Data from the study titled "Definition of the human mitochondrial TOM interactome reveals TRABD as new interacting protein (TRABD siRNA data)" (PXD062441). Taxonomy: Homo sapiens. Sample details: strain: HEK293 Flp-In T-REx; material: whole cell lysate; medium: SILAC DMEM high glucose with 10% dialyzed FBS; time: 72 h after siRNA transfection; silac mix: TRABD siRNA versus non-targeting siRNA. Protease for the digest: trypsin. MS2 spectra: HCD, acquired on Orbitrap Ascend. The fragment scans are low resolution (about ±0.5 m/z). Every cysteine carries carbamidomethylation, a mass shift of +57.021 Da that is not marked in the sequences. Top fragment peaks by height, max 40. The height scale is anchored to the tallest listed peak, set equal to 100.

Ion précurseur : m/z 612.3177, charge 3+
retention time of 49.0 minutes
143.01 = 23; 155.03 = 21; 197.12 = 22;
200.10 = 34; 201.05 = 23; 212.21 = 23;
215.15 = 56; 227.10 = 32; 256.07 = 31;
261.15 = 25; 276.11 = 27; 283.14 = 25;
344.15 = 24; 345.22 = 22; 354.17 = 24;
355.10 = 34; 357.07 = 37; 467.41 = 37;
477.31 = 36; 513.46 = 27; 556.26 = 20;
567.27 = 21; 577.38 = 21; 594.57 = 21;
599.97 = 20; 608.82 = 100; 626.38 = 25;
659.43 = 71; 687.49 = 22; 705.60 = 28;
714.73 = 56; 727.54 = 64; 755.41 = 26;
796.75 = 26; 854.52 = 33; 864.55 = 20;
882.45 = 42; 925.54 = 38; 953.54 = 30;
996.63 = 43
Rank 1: ELFQTPGHTEELVAAGK[Label:13C(6)15N(2)] (prob. 99%)
Modifications: a heavy SILAC label on K17
Molecular formula: C75[13C]6H127N19[15N]2O27
Monoisotopic mass: 1833.9352 Da
Protein: Proliferation marker protein Ki-67 (MKI67, P46013)
Neutral mass: 1833.931 Da
Order taken from the database: E1-L2, F3-Q4, P6-G7, T9-V13
Peak labels: 155.03 is y1, 212.21 is y2, 215.15 is a2, 283.14 is y3, 354.17 is y4, 355.10 is y10^3+, 599.97 is y12-H2O^2+, 608.82 is y12^2+, 626.38 is b11-H2O^2+, 659.43 is y13^2+, 755.41 is b7-H2O, 796.75 is y15^2+, 925.54 is y9